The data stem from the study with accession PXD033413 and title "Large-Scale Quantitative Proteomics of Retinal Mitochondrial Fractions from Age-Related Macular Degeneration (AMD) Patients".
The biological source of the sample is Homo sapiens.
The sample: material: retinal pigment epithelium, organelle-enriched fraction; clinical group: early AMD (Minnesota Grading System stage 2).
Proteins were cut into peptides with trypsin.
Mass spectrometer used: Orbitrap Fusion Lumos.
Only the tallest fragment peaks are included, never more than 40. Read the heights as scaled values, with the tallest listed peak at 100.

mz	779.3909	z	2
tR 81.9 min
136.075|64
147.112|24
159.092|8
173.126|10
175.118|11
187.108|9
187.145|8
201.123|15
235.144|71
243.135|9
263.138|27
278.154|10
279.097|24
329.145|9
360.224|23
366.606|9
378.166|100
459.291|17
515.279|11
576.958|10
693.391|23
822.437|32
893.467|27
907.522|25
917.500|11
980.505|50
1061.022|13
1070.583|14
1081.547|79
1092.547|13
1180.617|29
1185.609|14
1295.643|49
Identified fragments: 147.112 [y1 +K], 360.224 [y3 +NV], 459.291 [y4 +V], 693.391 [y6 +SF], 822.437 [y7 +E], 893.467 [y8 +A], 980.505 [y9 +S], 1081.547 [y10 +T], 1180.617 [y11 +V], 1295.643 [y12 +D], 263.138 [b2 +VY], 378.166 [b3 +D], 235.144 [a2], 173.126 [internal VT-CO], 201.123 [internal VT], 279.097 [internal YD], 136.075 [imm Y]
Leading candidate: VYDVTSAESFVNVK
Chance of being right: 99%
Mods: none | Calculated monoisotopic mass: 1556.7722 Da | Error: -3.2 ppm | Explained intensity: 78% | Precursor neutral mass: 1556.767 Da | Order taken from the database: V1-Y2, S9-F10, N12-V13